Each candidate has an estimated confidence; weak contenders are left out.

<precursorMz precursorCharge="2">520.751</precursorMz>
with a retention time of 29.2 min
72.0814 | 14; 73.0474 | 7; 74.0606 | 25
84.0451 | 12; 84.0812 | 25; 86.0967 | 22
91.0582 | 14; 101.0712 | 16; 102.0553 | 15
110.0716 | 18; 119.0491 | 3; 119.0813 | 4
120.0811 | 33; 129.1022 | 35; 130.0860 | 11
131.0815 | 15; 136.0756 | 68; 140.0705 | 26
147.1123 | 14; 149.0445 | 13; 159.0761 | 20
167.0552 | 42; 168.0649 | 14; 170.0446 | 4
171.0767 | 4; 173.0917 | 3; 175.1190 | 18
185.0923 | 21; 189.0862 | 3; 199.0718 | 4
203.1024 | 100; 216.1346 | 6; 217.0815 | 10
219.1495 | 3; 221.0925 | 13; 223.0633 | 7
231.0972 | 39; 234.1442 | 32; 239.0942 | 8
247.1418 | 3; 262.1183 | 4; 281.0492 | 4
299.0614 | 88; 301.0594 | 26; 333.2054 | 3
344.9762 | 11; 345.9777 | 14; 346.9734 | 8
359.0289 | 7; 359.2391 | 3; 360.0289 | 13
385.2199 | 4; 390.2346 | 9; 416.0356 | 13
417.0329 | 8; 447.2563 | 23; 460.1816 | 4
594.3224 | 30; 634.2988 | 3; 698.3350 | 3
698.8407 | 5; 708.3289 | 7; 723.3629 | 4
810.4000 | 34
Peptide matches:
- TESEFGGVSK (prob. 99%)
Modifications: none
Share of listed intensity explained: 43%
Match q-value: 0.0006
Protein match: Vitellogenin domain-containing protein (DPMN_192633, A0A9D4BFA6)
Residues: 59-68
Taxon: Dreissena polymorpha
Peak assignments:
72.0814 | 14 [imm(V)]; 73.0474 | 7 [unknown]; 74.0606 | 25 [a1+]
84.0451 | 12 [imm(E-H2O)]; 84.0812 | 25 [imm(K-NH3)]; 86.0967 | 22 [unknown]
91.0582 | 14 [unknown]; 101.0712 | 16 [unknown]; 102.0553 | 15 [imm(E)]
110.0716 | 18 [unknown]; 119.0491 | 3 [unknown]; 119.0813 | 4 [unknown]
120.0811 | 33 [imm(F)]; 129.1022 | 35 [y1-H2O+]; 130.0860 | 11 [y1-NH3+]
131.0815 | 15 [unknown]; 136.0756 | 68 [unknown]; 140.0705 | 26 [unknown]
147.1123 | 14 [y1+]; 149.0445 | 13 [unknown]; 159.0761 | 20 [unknown]
167.0552 | 42 [unknown]; 168.0649 | 14 [unknown]; 170.0446 | 4 [unknown]
171.0767 | 4 [unknown]; 173.0917 | 3 [unknown]; 175.1190 | 18 [unknown]
185.0923 | 21 [unknown]; 189.0862 | 3 [unknown]; 199.0718 | 4 [unknown]
203.1024 | 100 [a2+]; 216.1346 | 6 [y2-H2O+]; 217.0815 | 10 [unknown]
219.1495 | 3 [unknown]; 221.0925 | 13 [unknown]; 223.0633 | 7 [unknown]
231.0972 | 39 [b2+]; 234.1442 | 32 [y2+]; 239.0942 | 8 [unknown]
247.1418 | 3 [unknown]; 262.1183 | 4 [int. FGG]; 281.0492 | 4 [unknown]
299.0614 | 88 [unknown]; 301.0594 | 26 [unknown]; 333.2054 | 3 [unknown]
344.9762 | 11 [unknown]; 345.9777 | 14 [unknown]; 346.9734 | 8 [unknown]
359.0289 | 7 [unknown]; 359.2391 | 3 [unknown]; 360.0289 | 13 [unknown]
385.2199 | 4 [unknown]; 390.2346 | 9 [y4+]; 416.0356 | 13 [unknown]
417.0329 | 8 [unknown]; 447.2563 | 23 [y5+]; 460.1816 | 4 [unknown]
594.3224 | 30 [y6+]; 634.2988 | 3 [unknown]; 698.3350 | 3 [unknown]
698.8407 | 5 [unknown]; 708.3289 | 7 [unknown]; 723.3629 | 4 [y7+]
810.4000 | 34 [y8+]

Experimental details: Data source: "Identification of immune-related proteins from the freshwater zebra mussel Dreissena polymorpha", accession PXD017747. Sample organism: Dreissena polymorpha. Proteolysis: trypsin. Spectra were acquired on Q Exactive HF.